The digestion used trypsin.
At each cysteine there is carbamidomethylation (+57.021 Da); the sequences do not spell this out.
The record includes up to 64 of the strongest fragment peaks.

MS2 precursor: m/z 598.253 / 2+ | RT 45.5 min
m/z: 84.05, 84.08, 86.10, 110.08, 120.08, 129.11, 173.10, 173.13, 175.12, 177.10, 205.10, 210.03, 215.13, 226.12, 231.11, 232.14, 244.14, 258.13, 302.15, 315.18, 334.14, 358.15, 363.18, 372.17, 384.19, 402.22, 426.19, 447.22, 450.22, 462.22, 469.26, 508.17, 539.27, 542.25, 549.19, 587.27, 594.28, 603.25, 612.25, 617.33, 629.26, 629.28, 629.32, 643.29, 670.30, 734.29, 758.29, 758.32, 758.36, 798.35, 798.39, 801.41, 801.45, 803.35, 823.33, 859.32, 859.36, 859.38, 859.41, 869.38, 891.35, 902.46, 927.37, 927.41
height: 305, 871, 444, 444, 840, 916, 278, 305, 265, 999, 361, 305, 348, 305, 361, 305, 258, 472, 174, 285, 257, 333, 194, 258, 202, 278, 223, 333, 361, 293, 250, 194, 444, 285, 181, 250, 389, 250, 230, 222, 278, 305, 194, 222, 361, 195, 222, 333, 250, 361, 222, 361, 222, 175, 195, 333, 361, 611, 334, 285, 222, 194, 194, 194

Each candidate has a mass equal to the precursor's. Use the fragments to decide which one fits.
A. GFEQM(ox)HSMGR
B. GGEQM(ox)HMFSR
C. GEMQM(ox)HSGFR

GFEQM(ox)HSMGR, option A. Totals of matched b and y ions: 8 for A, 1 for B and 2 for C.

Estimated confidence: 99%
Fragment assignments:
120.08	Imm-F
175.12	y1+
177.10	a2+
205.10	b2+
232.14	y2+
334.14	b3+
363.18	y3+
450.22	y4+
587.27	y5+
734.29	y6+
927.41	y8-CH4SO+